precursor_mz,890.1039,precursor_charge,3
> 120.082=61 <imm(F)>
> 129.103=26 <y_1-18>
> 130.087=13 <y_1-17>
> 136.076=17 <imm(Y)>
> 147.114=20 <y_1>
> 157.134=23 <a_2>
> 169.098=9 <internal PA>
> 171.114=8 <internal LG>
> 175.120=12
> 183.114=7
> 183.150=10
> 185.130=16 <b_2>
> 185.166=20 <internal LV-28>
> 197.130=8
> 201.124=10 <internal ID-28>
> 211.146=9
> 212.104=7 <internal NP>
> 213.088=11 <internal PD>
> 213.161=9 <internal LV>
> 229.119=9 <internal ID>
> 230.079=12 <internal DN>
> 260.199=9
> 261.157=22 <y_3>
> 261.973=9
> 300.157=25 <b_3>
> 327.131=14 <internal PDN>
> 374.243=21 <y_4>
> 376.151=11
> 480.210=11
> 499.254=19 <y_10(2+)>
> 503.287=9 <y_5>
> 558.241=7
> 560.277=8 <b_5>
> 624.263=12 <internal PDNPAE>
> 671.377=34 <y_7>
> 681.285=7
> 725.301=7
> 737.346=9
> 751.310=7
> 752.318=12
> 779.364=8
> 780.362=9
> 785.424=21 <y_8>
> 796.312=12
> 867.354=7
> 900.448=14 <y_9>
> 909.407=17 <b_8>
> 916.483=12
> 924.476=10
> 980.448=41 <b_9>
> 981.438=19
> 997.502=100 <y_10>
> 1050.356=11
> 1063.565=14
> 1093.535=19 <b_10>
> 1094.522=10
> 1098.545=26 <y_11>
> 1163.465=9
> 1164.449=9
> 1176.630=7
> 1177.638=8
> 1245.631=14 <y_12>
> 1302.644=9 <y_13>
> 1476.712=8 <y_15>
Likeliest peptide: AIDLM(+15.99)YDAALVSSGFTPDNPAELGGK (99%)
PTMs: oxidation on M5; Explained intensity: 71%; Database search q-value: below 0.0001; Neutral mass: 2667.290 Da

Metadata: Taxon: Arabidopsis thaliana. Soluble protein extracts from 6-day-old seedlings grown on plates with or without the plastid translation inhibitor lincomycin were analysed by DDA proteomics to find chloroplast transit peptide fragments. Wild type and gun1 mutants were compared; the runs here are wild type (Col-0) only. The protease here was trypsin. What were the spectra measured on? Q Exactive.